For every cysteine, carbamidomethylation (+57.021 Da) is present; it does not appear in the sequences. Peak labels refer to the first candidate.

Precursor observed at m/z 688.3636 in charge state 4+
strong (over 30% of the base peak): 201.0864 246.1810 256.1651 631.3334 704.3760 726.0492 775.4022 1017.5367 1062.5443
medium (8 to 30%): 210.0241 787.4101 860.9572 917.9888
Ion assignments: 256.17 -> b3; 246.18 -> y2; 631.33 -> y6; 726.05 -> y21³⁺; 201.09 -> int AE; 1017.54 -> y19²⁺; 860.96 -> y16²⁺
Likeliest peptide: AALATM[+15.9949]AAAEIGHYGLLAQHLAAQDVK
Certainty: 60%
Other contenders: none
Neutral mass: 2749.425 Da

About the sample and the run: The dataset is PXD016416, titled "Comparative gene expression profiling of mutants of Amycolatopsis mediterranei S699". Organism: Amycolatopsis mediterranei S699. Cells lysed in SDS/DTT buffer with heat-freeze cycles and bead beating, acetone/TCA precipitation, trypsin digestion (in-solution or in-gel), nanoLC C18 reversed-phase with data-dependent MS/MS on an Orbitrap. The sample: material: cells. The digesting enzyme was trypsin. Acquired on Q Exactive.